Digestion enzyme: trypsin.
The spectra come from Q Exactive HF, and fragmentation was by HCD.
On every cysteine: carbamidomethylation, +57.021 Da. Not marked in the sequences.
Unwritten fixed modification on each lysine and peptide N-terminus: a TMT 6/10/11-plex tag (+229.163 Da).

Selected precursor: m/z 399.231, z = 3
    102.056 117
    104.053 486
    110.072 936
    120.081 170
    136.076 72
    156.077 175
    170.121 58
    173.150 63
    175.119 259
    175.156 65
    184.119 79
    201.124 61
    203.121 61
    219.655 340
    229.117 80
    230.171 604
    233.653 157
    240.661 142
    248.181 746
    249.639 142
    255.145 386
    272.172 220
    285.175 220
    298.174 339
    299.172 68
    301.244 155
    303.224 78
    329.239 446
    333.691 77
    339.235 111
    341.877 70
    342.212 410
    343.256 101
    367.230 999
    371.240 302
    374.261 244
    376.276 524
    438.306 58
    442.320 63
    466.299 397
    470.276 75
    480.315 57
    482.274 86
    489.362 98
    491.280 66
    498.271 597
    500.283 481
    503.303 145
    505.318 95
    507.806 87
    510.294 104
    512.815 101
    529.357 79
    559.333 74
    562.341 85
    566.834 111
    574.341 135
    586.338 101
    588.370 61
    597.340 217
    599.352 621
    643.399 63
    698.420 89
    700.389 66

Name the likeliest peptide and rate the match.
{"HVEANLQR": "85%"}

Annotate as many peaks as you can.
367.230: b1, 110.072: Imm-H, 230.171: tag ion, 466.299: b2, 298.174: b3++, 175.119: y1, 233.653: b2++, 102.056: Imm-E, 339.235: a1, 184.119: b1++, 333.691: b4++, 299.172: int. ANL, 438.306: a2